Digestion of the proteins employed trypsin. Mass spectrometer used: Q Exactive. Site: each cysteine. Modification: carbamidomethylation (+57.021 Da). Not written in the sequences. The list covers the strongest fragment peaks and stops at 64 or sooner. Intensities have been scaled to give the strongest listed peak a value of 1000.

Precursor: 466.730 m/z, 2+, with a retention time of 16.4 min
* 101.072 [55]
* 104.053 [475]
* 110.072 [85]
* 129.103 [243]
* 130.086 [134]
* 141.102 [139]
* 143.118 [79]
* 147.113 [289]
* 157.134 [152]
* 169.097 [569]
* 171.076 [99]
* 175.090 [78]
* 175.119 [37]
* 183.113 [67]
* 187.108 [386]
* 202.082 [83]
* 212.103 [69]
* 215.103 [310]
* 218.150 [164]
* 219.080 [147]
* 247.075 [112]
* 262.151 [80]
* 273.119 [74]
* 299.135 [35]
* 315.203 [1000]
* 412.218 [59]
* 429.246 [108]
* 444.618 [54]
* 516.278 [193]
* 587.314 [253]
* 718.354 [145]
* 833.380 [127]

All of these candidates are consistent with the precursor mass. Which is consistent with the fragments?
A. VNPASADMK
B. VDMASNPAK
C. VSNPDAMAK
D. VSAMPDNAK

VDMASNPAK, listed as B. Per candidate, the matched b and y ions number 2 for A, 9 for B, 4 for C and 4 for D.

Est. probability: 0.99
Peak assignments: 104.053 -> Imm-M, 129.103 -> y1-H2O, 130.086 -> y1-NH3, 141.102 -> int PA-CO, 147.113 -> y1, 169.097 -> int PA, 187.108 -> a2, 202.082 -> int SN, 212.103 -> int NP, 215.103 -> b2, 218.150 -> y2, 219.080 -> int DM-CO, 247.075 -> int DM, 273.119 -> int ASN, 299.135 -> int SNP, 315.203 -> y3, 412.218 -> y4-NH3, 429.246 -> y4, 516.278 -> y5, 587.314 -> y6, 718.354 -> y7, 833.380 -> y8